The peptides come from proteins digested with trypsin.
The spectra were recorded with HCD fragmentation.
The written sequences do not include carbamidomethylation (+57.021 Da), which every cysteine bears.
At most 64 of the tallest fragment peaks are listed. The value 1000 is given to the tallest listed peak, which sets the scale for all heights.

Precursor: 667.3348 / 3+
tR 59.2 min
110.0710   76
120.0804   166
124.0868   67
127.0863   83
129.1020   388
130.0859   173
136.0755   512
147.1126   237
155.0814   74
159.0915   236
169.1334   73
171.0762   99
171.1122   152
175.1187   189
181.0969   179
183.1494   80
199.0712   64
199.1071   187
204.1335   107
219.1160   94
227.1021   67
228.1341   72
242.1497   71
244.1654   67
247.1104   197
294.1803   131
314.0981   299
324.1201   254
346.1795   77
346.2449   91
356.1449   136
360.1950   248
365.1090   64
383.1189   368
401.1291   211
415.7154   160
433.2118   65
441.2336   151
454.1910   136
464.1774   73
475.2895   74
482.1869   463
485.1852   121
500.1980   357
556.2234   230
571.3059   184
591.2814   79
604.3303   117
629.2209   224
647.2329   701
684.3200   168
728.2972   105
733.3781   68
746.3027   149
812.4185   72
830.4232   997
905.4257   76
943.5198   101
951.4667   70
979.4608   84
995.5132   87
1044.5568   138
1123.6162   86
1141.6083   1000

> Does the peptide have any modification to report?
Yes. Present: acetylation on the N-terminus.

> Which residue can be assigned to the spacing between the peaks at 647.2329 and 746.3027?
The spacing of 99.0698 matches valine (V), whose residue mass is 99.0684.

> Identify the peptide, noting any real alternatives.
[Acetyl]-DGDSVMVLPTIPEEEAKK
P(correct): 99%

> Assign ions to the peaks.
[(147.1126, "y1+"), (346.2449, "y3+"), (475.2895, "y4+"), (604.3303, "y5+"), (733.3781, "y6+"), (830.4232, "y7+"), (415.7154, "y7++"), (1044.5568, "y9+"), (1141.6083, "y10+"), (571.3059, "y10++"), (647.2329, "b6+"), (746.3027, "b7+"), (129.1020, "y1-H2O+"), (130.0859, "y1-NH3+"), (812.4185, "y7-H2O+"), (629.2209, "b6-H2O+"), (728.2972, "b7-H2O+"), (356.1449, "PEE internal"), (441.2336, "TIPE internal"), (485.1852, "PEEE internal"), (556.2234, "PEEEA internal"), (684.3200, "PEEEAK internal")]

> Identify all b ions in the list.
b6 and b7.